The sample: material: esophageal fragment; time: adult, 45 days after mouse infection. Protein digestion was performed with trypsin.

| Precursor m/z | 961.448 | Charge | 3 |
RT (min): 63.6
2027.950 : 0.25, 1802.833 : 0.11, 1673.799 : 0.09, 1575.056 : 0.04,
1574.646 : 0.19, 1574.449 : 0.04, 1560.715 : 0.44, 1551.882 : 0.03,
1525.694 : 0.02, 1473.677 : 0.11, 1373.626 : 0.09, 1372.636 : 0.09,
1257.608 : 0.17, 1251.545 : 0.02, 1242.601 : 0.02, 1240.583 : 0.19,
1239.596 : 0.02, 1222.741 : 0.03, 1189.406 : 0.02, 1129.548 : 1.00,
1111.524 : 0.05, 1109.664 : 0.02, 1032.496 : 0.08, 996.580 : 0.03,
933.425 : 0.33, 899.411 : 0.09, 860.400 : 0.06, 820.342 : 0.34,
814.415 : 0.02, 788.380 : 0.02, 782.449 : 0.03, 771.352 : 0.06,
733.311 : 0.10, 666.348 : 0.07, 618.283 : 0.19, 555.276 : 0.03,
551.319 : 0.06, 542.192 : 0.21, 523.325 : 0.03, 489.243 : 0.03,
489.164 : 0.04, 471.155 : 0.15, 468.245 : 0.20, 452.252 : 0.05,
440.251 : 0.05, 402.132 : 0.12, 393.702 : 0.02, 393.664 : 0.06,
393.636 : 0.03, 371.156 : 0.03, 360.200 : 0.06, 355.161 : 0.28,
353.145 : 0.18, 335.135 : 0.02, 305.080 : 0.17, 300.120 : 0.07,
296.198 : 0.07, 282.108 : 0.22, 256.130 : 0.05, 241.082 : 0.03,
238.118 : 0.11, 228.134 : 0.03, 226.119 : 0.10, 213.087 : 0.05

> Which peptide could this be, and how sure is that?
(ac)-M(ox)DPSAPVVPQEISTDQPVLSDEENAR - 99%

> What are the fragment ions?
1129.548 = y10; 1560.715 = y14; 820.342 = y7; 933.425 = y8; 355.161 = internal-PQE; 2027.950 = y18; 282.108 = internal-DPS-H2O; 542.192 = b5-H2O; 468.245 = internal-PQEI; 618.283 = y5; 1240.583 = y11-NH3; 1257.608 = y11; 305.080 = b2; 471.155 = b4-H2O; 402.132 = b3; 238.118 = internal-PSA-H2O; 1802.833 = y16; 1473.677 = y13; 226.119 = internal-PQ; 733.311 = y6; 1673.799 = y15; 1372.636 = y12; 1032.496 = y9; 296.198 = internal-PVV; 300.120 = internal-DPS; 360.200 = y3; 551.319 = internal-PSAPVV; 213.087 = internal-DP; 256.130 = internal-PSA; 452.252 = internal-PSAPV; 489.164 = b4; 555.276 = internal-PQEIS; 489.243 = y4; 371.156 = internal-DPSA; 241.082 = b2-CH4SO; 1239.596 = y11-H2O

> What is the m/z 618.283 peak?
m/z 618.283 = y5; the last 5 residues (EENAR), charge 1+.

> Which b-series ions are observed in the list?
b2, b3 and b4.

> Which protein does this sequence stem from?
Putative tumor protein d52 (A0A3Q0KH19), residues 2 to 27; number of other genes with the same peptide: 1.

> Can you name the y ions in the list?
y3, y4, y5, y6, y7, y8, y9, y10, y11, y12, y13, y14, y15, y16 and y18.